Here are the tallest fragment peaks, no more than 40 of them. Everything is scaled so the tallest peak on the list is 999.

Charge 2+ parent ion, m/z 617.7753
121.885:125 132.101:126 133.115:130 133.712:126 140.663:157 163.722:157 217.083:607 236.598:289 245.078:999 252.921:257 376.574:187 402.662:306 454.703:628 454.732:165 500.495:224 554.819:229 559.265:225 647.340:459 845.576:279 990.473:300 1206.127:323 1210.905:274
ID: DEEDVAQVDSK
Posterior probability: 0.60
Observed mass: 1233.536 Da
Ion assignments: a2 = 217.083 | b2 = 245.078 | y5-NH3 = 559.265 | y6 = 647.340 | y9 = 990.473

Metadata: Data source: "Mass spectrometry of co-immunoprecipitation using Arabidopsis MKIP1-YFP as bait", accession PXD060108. Species sampled: Arabidopsis thaliana. Sample details: strain: Col-0; extract: anti-YFP co-immunoprecipitate. Digestion of the proteins employed trypsin. Instrument for these spectra: Q Exactive. Multiply charged fragments may be listed at their singly charged m/z, since the data were charge-deconvoluted.